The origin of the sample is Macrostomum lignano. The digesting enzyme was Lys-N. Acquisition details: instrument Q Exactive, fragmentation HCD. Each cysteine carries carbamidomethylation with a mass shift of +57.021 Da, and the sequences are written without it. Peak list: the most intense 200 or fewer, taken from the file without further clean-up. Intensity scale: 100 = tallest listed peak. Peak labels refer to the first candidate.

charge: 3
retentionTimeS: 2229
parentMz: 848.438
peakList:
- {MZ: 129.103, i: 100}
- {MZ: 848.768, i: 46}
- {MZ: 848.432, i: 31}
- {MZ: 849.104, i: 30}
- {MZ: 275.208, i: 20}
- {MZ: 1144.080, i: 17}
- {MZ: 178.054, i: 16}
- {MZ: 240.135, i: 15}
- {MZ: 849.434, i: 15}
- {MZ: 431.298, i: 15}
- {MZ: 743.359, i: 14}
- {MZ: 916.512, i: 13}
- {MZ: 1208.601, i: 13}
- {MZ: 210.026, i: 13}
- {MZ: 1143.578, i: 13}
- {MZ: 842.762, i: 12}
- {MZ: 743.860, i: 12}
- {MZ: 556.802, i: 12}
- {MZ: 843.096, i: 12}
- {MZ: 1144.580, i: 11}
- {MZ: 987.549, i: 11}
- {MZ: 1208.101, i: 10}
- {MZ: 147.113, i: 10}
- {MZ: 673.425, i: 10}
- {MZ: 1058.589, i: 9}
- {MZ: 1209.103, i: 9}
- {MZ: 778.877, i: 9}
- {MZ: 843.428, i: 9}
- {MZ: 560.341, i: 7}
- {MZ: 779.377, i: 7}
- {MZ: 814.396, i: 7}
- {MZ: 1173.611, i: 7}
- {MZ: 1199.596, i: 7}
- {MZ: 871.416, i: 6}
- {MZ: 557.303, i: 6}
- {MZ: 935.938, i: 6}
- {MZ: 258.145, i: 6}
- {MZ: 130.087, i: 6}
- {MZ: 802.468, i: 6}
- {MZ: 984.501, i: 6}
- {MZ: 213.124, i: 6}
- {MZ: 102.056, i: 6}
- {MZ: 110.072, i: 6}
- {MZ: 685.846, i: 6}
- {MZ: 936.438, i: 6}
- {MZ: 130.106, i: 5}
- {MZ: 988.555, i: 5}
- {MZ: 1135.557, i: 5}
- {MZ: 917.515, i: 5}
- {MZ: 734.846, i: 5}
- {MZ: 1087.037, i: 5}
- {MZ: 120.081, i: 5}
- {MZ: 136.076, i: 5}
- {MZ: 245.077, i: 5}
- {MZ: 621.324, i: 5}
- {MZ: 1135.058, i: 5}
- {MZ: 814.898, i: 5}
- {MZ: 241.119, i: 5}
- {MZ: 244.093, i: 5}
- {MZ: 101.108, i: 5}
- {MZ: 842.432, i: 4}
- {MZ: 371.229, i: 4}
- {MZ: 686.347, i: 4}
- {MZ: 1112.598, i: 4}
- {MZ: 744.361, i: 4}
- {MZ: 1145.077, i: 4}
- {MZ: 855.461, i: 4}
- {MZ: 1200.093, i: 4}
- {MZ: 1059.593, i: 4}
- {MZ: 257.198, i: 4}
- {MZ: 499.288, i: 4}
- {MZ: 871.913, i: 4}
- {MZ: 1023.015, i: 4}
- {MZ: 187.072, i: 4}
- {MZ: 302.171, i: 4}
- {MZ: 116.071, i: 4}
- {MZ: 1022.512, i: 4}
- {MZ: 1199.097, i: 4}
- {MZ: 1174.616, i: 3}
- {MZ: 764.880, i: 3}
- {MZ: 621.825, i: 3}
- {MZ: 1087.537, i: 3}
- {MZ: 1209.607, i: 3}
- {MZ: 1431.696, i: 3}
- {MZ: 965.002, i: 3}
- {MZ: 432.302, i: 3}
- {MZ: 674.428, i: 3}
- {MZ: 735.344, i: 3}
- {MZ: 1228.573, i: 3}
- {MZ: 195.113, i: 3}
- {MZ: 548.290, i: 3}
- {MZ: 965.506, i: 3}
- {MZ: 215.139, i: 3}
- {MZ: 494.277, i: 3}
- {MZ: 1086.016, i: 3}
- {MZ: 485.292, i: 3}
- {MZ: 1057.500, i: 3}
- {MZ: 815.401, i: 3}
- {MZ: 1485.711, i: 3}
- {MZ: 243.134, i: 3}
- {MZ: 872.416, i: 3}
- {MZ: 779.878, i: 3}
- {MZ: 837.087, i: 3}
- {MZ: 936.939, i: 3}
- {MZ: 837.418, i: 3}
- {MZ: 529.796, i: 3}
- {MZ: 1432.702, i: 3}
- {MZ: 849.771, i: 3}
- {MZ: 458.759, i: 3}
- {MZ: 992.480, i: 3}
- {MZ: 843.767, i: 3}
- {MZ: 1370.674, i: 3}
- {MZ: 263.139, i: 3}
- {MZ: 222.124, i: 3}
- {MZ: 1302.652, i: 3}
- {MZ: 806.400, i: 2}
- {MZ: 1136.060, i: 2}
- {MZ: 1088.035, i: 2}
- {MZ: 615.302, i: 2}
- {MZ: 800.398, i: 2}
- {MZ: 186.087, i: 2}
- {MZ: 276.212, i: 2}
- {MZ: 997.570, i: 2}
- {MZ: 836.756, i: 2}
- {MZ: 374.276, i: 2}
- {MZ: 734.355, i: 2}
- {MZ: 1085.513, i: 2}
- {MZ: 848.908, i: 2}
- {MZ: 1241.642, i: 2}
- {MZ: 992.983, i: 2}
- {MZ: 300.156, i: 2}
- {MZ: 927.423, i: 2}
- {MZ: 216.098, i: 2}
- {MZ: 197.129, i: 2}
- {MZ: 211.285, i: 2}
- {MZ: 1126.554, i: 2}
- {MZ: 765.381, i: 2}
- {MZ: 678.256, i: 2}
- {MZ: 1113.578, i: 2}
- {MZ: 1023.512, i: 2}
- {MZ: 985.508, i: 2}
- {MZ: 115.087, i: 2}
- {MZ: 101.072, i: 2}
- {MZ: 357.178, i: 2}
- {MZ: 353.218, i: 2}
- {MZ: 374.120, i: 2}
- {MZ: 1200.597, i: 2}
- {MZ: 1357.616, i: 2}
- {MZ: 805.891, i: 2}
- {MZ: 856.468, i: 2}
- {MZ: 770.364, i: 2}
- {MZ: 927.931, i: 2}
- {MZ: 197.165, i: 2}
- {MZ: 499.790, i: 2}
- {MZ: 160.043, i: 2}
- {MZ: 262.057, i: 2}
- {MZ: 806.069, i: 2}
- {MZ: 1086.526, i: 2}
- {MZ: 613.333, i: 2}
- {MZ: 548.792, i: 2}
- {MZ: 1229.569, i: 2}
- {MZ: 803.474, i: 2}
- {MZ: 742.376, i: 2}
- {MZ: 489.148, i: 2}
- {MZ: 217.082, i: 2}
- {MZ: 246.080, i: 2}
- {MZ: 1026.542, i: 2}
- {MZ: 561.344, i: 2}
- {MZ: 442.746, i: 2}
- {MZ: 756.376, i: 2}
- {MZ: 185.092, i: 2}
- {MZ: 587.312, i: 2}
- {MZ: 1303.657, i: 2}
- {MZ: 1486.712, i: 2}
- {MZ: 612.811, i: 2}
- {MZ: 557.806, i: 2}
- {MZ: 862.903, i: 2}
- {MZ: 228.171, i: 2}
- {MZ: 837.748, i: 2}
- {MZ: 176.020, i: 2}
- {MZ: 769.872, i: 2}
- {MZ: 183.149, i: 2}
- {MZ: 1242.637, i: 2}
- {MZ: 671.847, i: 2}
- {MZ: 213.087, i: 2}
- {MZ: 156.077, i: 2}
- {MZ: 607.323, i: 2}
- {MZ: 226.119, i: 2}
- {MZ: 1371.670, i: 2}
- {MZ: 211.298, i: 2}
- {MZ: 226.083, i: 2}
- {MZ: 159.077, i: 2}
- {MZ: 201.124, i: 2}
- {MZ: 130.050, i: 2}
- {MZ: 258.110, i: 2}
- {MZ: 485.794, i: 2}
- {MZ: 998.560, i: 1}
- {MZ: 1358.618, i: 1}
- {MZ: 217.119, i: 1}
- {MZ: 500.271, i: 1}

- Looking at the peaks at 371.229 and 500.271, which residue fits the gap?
  Gap: 129.042 | Match: glutamate (E) | Residue mass: 129.043

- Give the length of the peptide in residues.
  22 residues in total.

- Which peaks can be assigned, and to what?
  [(147.113, "y1 +K"), (275.208, "y2 +K"), (374.276, "y3 +V"), (431.298, "y4 +G"), (560.341, "y5 +E"), (673.425, "y6 +L"), (802.468, "y7 +E"), (916.512, "y8 +N"), (458.759, "y8^2+"), (987.549, "y9 +A"), (494.277, "y9^2+"), (1058.589, "y10 +A"), (529.796, "y10^2+"), (1173.611, "y11 +D"), (587.312, "y11^2+"), (1302.652, "y12 +E"), (1431.696, "y13 +E"), (965.002, "y17^2+"), (1022.512, "y18^2+ +D"), (1087.037, "y19^2+ +E"), (1143.578, "y20^2+ +L"), (1208.101, "y21^2+ +E"), (258.145, "b2 +KE"), (371.229, "b3 +L"), (500.271, "b4 +E"), (615.302, "b5 +D"), (442.746, "b7^2+ +RL"), (997.570, "b8 +L"), (499.288, "b8^2+"), (1112.598, "b9 +D"), (556.802, "b9^2+"), (1241.642, "b10 +E"), (621.324, "b10^2+"), (1370.674, "b11 +E"), (685.846, "b11^2+"), (1485.711, "b12 +D"), (743.359, "b12^2+"), (778.877, "b13^2+ +A"), (814.396, "b14^2+ +A"), (871.416, "b15^2+ +N"), (935.938, "b16^2+ +E"), (992.480, "b17^2+ +L"), (1085.513, "b19^2+ +EG"), (1199.097, "b21^2+ +VK"), (129.103, "y1-H2O"), (130.087, "y1-NH3"), (257.198, "y2-H2O"), (1199.596, "y21-NH3^2+"), (240.135, "b2-H2O"), (241.119, "b2-NH3"), (353.218, "b3-H2O"), (548.290, "b9-NH3^2+"), (612.811, "b10-NH3^2+"), (734.355, "b12-H2O^2+"), (734.846, "b12-NH3^2+"), (769.872, "b13-H2O^2+"), (770.364, "b13-NH3^2+"), (862.903, "b15-NH3^2+"), (927.423, "b16-NH3^2+"), (101.108, "a1"), (842.432, "p-H2O^3+"), (842.762, "p-NH3^3+"), (848.432, "p^3+"), (159.077, "int(DA-CO)"), (186.087, "int(AN)"), (187.072, "int(DA)"), (215.139, "int(EL-CO)"), (216.098, "int(NE-CO)"), (217.082, "int(ED-CO)"), (226.083, "int(NE-H2O)"), (228.171, "int(VK)"), (243.134, "int(EL)"), (244.093, "int(NE)"), (245.077, "int(ED)"), (258.110, "int(DAA)"), (300.156, "int(LEG)"), (357.178, "int(NEL)"), (374.120, "int(DEE)"), (489.148, "int(DEED)"), (102.056, "E immonium"), (130.106, "y1-H2O isotope"), (246.080, "int(ED) isotope"), (276.212, "y2 isotope"), (432.302, "y4 isotope"), (499.790, "b8^2+ isotope"), (548.792, "b9-NH3^2+ isotope"), (557.303, "b9^2+ isotope"), (557.806, "b9^2+ 2nd isotope"), (561.344, "y5 isotope"), (621.825, "b10^2+ isotope"), (674.428, "y6 isotope"), (686.347, "b11^2+ isotope"), (735.344, "b12-NH3^2+ isotope"), (743.860, "b12^2+ isotope"), (744.361, "b12^2+ 2nd isotope"), (779.377, "b13^2+ isotope"), (779.878, "b13^2+ 2nd isotope"), (803.474, "y7 isotope"), (814.898, "b14^2+ isotope"), (815.401, "b14^2+ 2nd isotope"), (843.096, "p-NH3^3+ isotope"), (843.428, "p-NH3^3+ 2nd isotope"), (843.767, "p-NH3^3+ 3rd isotope"), (848.768, "p^3+ isotope"), (849.104, "p^3+ 2nd isotope"), (849.434, "p^3+ 3rd isotope"), (871.913, "b15^2+ isotope"), (872.416, "b15^2+ 2nd isotope"), (917.515, "y8 isotope"), (927.931, "b16-NH3^2+ isotope"), (936.438, "b16^2+ isotope"), (936.939, "b16^2+ 2nd isotope"), (965.506, "y17^2+ isotope"), (988.555, "y9 isotope"), (992.983, "b17^2+ isotope"), (1023.015, "y18^2+ isotope"), (1023.512, "y18^2+ 2nd isotope"), (1059.593, "y10 isotope"), (1086.016, "b19^2+ isotope"), (1086.526, "b19^2+ 2nd isotope"), (1087.537, "y19^2+ isotope"), (1088.035, "y19^2+ 2nd isotope"), (1144.080, "y20^2+ isotope"), (1144.580, "y20^2+ 2nd isotope"), (1145.077, "y20^2+ 3rd isotope"), (1174.616, "y11 isotope"), (1200.093, "y21-NH3^2+ isotope"), (1200.597, "y21-NH3^2+ 2nd isotope"), (1208.601, "y21^2+ isotope"), (1209.103, "y21^2+ 2nd isotope"), (1209.607, "y21^2+ 3rd isotope"), (1242.637, "b10 isotope"), (1303.657, "y12 isotope"), (1371.670, "b11 isotope"), (1432.702, "y13 isotope"), (1486.712, "b12 isotope")]

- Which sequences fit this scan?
  KELEDRLLDEEDAANELEGVKK (0.99)

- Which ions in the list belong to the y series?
  y1, y2, y3, y4, y5, y6, y7, y8, y9, y10, y11, y12, y13, y17, y18, y19, y20 and y21.

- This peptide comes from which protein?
  Paramyosin (A0A1I8H0I2), residues 966 to 987 (other genes whose proteins hold it: 13).

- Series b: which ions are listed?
  b2, b3, b4, b5, b7, b8, b9, b10, b11, b12, b13, b14, b15, b16, b17, b19 and b21.